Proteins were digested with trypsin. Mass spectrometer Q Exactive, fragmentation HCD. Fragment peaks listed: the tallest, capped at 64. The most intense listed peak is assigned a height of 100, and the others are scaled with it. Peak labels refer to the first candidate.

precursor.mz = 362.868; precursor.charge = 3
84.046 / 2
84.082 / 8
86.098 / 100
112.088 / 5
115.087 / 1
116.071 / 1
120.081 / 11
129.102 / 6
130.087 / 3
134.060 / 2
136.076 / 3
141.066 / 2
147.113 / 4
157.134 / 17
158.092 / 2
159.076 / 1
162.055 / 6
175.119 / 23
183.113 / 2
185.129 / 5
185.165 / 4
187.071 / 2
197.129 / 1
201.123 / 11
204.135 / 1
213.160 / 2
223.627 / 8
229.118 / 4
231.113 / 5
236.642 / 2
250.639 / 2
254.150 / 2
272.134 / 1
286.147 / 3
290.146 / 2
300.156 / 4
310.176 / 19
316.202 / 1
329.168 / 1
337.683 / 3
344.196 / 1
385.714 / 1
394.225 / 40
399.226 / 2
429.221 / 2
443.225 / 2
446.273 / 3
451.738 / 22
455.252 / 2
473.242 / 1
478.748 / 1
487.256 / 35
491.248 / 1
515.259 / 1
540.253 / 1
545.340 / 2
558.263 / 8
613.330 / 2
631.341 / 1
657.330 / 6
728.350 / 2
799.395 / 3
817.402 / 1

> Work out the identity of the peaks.
y1 +R 175.119, y2 +D 290.146, y3²⁺ +R 223.627, y5²⁺ +VE 337.683, y6²⁺ +L 394.225, y7²⁺ +D 451.738, y8²⁺ +A 487.256, b2 +LA 185.129, b3 +D 300.156, b7²⁺ 399.226, y1-NH3 158.092, y2-H2O 272.134, y3-NH3 429.221, y4-NH3 558.263, y5-NH3 657.330, y5-NH3²⁺ 329.168, y6-NH3²⁺ 385.714, y7-NH3²⁺ 443.225, y8-NH3²⁺ 478.748, a2 157.134, internal AD-CO 159.076, internal LV-CO 185.165, internal AD 187.071, internal DL-CO 201.123, internal LV 213.160, internal DL 229.118, Imm-E-H2O 84.046, Imm-L/I 86.098, Imm-R-NH3 112.088

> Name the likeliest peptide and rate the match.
{"LADLVERDR": "99%"}

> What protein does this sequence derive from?
Retinal dehydrogenase 2 (ALDH1A2, O94788), residues 109 to 117; the same sequence is also encoded elsewhere (other genes: 2).

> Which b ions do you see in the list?
b2, b3 and b7.